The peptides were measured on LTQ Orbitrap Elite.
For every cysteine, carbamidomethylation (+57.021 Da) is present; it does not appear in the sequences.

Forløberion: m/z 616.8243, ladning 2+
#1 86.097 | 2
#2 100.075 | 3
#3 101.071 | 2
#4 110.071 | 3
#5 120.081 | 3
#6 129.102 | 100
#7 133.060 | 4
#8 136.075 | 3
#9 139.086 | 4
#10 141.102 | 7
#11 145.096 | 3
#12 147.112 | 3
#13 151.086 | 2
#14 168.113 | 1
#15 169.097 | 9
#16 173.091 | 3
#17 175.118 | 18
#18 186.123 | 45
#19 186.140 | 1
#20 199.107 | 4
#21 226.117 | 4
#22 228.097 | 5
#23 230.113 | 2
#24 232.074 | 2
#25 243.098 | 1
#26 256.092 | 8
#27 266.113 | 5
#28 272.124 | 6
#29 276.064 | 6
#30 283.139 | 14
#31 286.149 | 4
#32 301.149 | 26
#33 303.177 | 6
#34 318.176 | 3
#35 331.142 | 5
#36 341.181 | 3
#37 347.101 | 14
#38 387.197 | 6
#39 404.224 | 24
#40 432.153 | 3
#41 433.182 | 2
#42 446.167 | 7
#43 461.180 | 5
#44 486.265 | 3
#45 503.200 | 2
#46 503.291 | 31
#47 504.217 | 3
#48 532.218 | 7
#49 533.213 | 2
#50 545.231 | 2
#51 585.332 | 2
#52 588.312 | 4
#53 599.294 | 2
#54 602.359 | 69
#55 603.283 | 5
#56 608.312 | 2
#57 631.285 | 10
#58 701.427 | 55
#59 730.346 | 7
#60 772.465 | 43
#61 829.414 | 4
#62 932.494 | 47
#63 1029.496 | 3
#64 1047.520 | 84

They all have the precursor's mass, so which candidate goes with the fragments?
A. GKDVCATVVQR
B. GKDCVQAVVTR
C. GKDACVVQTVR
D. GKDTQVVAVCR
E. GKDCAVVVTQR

Best fit: E

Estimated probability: 0.99
Peaks accounted for: y9 = 1047.520 | y5 = 602.359 | y6 = 701.427 | y8 = 932.494 | b2 = 186.123 | y7 = 772.465 | y4 = 503.291 | b3 = 301.149 | y3 = 404.224 | y1 = 175.118 | int DCA = 347.101 | b3-H2O = 283.139 | b6 = 631.285 | b2-NH3 = 169.097 | int DCAV = 446.167 | b7 = 730.346 | b5 = 532.218 | y3-NH3 = 387.197 | y2 = 303.177 | int DC = 276.064 | b4 = 461.180 | a6 = 603.283 | int CAV = 331.142 | y2-NH3 = 286.149 | y10++ = 588.312 | b8 = 829.414 | a5 = 504.217 | y4-NH3 = 486.265 | int TQ = 230.113 | prec-NH3++ = 608.312 | a4 = 433.182 | b5 iso1 = 533.213 | y5-NH3 = 585.332 | int CA = 232.074 | immonium Q = 101.071 | b2-H2O = 168.113